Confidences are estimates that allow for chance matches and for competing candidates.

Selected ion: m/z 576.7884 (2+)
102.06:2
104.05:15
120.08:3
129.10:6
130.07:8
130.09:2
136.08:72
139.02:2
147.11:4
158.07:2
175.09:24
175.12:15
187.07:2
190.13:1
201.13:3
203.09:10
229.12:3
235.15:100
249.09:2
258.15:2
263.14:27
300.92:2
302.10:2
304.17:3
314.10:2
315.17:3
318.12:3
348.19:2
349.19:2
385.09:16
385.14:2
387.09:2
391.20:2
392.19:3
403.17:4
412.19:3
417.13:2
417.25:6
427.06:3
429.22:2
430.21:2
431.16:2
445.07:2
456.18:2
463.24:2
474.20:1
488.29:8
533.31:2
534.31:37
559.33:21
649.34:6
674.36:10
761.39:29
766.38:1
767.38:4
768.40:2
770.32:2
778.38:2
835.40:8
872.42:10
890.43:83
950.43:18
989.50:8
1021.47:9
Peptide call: YVESDAALER [99%]
Modified residues: none | Molecular formula: C49H77N13O19 | Share of listed intensity explained: 63% | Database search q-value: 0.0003 | Precursor neutral mass: 1151.562 Da | Residues whose order the peaks leave open: none
Interpreted peaks:
* 235.15 = a2
* 890.43 = y8
* 136.08 = imm Y
* 761.39 = y7
* 263.14 = b2
* 559.33 = y5
* 175.12 = y1
* 674.36 = y6
* 872.42 = y8-H2O
* 989.50 = y9
* 488.29 = y4
* 417.25 = y3
* 304.17 = y2
* 229.12 = int(VE)
* 392.19 = b3
* 201.13 = int(VE-CO)
* 187.07 = int(DA)
* 102.06 = imm E

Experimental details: Experimental condition: material: bacterial cells; medium: meat simulation medium; time: exponential growth phase. The digestion used trypsin. Mass spectrometer Q Exactive HF-X, fragmentation HCD.